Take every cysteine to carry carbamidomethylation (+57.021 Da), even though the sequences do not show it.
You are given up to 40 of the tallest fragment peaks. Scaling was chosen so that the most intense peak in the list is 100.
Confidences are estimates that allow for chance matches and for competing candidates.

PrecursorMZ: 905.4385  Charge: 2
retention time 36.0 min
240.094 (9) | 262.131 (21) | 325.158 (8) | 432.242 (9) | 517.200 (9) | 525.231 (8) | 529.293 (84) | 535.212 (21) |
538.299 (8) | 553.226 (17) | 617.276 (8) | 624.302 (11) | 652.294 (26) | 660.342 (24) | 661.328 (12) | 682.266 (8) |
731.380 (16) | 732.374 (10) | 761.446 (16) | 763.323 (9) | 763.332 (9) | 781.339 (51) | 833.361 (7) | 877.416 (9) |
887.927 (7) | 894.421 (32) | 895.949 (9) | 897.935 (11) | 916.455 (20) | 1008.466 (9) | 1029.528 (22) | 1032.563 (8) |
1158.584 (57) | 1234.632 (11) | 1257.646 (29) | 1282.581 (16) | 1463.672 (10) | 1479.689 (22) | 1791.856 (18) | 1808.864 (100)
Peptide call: GGSSTYVEINAAMPVADK
Conf.: high
Mods: none
Mass error: +0.5 ppm
Share of listed intensity explained: 56%
Cleavages seen: 9 of 17
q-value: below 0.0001
Species: Caulobacter vibrioides
Observed mass: 1808.862 Da
Residues whose order the peaks leave open: G1-Y6, V15-K18
What each peak is: 432.242: y4, 525.231: a6, 529.293: y5, 535.212: b6-H2O, 553.226: b6, 624.302: a7, 652.294: b7, 660.342: y6, 731.380: y7, 763.323: b8-H2O, 781.339: b8, 894.421: b9, 916.455: y9, 1008.466: b10, 1029.528: y10, 1158.584: y11, 1257.646: y12

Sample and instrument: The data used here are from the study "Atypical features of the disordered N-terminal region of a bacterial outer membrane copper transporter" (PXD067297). The sample under study is from Caulobacter vibrioides NA1000. Sample conditions: strain: NA1000; medium: PYE. The digest was prepared with trypsin. Acquisition was done on timsTOF Pro.